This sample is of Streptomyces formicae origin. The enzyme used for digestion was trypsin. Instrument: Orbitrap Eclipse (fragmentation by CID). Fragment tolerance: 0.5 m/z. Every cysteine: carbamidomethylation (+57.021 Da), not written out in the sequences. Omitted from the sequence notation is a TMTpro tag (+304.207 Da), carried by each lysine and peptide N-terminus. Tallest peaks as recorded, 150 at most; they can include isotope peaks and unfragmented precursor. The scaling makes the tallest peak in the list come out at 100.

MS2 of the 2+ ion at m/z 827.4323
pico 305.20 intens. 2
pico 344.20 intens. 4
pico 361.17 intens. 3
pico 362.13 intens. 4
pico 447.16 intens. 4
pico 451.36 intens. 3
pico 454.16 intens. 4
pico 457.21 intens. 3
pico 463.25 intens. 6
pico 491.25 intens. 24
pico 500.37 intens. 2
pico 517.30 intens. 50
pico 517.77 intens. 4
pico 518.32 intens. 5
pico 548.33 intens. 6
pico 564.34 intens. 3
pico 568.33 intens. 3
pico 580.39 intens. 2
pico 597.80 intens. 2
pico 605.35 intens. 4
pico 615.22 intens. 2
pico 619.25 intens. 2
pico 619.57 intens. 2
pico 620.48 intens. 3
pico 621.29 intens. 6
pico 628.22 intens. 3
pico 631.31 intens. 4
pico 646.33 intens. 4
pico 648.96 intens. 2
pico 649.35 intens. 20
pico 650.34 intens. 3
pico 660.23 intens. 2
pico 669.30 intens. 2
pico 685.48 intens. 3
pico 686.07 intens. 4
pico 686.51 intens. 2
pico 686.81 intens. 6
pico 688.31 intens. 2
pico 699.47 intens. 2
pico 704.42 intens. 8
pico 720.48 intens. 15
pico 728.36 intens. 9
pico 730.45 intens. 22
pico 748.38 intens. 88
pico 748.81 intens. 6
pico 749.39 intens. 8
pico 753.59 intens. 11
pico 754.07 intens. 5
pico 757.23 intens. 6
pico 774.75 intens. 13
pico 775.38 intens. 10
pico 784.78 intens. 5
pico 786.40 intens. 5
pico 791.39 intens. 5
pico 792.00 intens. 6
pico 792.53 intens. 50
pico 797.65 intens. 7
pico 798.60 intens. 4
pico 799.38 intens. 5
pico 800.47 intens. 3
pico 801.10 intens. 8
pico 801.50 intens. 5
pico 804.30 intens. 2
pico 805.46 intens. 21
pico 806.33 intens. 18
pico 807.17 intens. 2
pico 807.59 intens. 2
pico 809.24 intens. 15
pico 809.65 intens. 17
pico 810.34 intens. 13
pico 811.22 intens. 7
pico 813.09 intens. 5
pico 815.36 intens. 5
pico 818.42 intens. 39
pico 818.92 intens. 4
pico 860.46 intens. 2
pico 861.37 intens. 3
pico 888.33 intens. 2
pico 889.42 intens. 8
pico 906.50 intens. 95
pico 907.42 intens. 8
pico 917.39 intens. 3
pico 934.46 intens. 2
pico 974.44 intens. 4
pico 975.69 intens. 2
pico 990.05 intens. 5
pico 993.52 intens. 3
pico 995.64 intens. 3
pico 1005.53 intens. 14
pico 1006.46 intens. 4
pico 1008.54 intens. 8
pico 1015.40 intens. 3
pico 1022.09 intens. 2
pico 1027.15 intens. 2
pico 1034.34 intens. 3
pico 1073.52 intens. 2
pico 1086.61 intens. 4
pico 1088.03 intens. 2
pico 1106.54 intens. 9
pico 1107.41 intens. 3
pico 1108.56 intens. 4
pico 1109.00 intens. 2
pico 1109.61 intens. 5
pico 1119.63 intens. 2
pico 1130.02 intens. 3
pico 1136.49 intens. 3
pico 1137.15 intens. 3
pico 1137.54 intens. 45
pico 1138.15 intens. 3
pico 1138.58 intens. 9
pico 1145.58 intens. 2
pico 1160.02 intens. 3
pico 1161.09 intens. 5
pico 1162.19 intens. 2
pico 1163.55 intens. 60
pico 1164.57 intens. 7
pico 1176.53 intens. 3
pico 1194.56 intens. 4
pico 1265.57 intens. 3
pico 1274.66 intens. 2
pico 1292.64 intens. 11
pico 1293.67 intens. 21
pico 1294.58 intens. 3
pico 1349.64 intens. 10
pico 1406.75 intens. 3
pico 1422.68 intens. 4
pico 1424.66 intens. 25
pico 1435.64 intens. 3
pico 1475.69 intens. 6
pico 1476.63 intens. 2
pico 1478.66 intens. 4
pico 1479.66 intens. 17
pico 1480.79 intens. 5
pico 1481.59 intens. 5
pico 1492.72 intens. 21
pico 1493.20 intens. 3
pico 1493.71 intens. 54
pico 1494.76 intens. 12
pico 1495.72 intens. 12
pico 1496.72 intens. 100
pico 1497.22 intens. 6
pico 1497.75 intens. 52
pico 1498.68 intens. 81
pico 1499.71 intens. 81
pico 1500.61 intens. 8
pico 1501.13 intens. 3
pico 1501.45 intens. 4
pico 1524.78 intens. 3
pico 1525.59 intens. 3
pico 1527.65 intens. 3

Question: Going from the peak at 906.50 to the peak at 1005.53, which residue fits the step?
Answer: It works out to 99.03, which fits valine (V) (residue mass 99.07).

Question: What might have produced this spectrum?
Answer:
* GEGTVPYEGVWR | 99%

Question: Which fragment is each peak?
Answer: 361.17: y2, 517.30: y4, 646.33: y5, 809.24: y6, 906.50: y7, 1005.53: y8, 1106.54: y9, 1163.55: y10, 1292.64: y11, 362.13: b1, 491.25: b2, 548.33: b3, 649.35: b4, 748.38: b5, 1008.54: b7, 1137.54: b8, 1194.56: b9, 1293.67: b10, 1479.66: b11, 344.20: y2-NH3, 791.39: y6-H2O, 889.42: y7-NH3, 1145.58: y10-H2O, 1274.66: y11-H2O, 631.31: b4-H2O, 730.45: b5-H2O, 1119.63: b8-H2O, 1176.53: b9-H2O, 463.25: a2, 720.48: a5, 818.42: precursor-H2O^2, 650.34: b4 isotope, 907.42: y7 isotope, 1006.46: y8 isotope, 1107.41: y9 isotope, 1164.57: y10 isotope, 1294.58: b10 isotope, 1480.79: b11 isotope

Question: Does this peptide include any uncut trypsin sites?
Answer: No missed cleavages.

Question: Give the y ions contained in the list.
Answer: y2, y4, y5, y6, y7, y8, y9, y10 and y11.